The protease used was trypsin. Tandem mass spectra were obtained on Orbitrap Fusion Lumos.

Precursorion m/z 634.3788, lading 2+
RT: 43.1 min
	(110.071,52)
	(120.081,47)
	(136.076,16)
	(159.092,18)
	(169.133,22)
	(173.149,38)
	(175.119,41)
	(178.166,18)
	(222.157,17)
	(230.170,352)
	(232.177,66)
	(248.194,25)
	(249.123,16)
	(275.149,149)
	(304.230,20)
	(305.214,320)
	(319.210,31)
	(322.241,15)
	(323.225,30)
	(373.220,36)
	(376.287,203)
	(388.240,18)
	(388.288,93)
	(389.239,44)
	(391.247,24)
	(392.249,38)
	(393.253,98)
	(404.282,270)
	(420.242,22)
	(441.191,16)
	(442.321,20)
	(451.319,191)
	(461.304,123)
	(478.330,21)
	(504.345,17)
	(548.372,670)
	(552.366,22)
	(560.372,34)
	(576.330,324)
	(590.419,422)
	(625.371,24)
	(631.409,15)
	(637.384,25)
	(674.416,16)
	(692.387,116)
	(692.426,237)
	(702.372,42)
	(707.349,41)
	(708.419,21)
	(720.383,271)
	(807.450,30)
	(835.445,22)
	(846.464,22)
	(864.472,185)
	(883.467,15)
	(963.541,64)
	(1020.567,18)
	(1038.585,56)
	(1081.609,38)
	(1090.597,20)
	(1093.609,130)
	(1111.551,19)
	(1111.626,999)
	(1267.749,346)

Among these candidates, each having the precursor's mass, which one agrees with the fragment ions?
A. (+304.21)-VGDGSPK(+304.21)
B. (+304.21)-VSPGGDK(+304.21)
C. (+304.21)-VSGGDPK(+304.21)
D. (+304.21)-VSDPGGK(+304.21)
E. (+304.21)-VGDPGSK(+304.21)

A
Totals of matched b and y ions: 9 for A, 3 for B, 5 for C, 3 for D and 7 for E.

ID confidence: 99%
Ions assigned:
- 305.214: tag ion
- 376.287: a1
- 404.282: b1
- 451.319: y1
- 461.304: b2
- 548.372: y2
- 576.330: b3
- 625.371: p-H2O++
- 674.416: y4-H2O
- 692.387: a5
- 692.426: y4
- 702.372: b5-H2O
- 720.383: b5
- 807.450: y5
- 846.464: y6-H2O
- 864.472: y6
- 1267.749: p